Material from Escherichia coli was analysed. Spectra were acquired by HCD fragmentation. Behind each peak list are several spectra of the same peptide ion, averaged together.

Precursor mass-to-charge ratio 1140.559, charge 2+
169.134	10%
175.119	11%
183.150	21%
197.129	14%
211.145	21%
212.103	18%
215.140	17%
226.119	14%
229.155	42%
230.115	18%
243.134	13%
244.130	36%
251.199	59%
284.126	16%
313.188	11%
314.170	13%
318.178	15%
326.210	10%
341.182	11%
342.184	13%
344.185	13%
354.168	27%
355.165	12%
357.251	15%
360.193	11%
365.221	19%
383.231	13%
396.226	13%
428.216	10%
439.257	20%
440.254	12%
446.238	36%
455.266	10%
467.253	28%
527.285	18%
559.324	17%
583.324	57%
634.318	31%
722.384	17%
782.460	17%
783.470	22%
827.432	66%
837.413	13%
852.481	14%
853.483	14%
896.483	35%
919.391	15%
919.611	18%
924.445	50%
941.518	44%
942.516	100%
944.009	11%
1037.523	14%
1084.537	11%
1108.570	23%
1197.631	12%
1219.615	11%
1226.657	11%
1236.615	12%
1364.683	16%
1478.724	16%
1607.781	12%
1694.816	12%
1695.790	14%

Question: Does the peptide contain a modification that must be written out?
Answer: Yes, this peptide carries carbamylation on T6.

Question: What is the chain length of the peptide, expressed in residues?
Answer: 23 residues in total.

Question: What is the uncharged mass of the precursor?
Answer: (m/z − 1.00728) × 2 = 2279.103 Da.

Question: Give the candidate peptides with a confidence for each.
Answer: VIGTAT(carb)SENGAQAISDYLGANGK
Assignment confidence: confident

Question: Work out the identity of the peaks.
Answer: y3 (318.178), y5 (446.238), y6 (559.324), y7 (722.384), y8 (837.413), y9 (924.445), y10 (1037.523), y11 (1108.570), y12-NH3 (1219.615), y12 (1236.615), y14 (1364.683), y15 (1478.724), y16 (1607.781), y17 (1694.816)

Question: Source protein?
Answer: 3-oxoacyl-[acyl-carrier-protein] reductase FabG (fabG, P0AEK2), residues 32 to 54.

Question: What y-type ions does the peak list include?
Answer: y3, y5, y6, y7, y8, y9, y10, y11, y12, y14, y15, y16 and y17.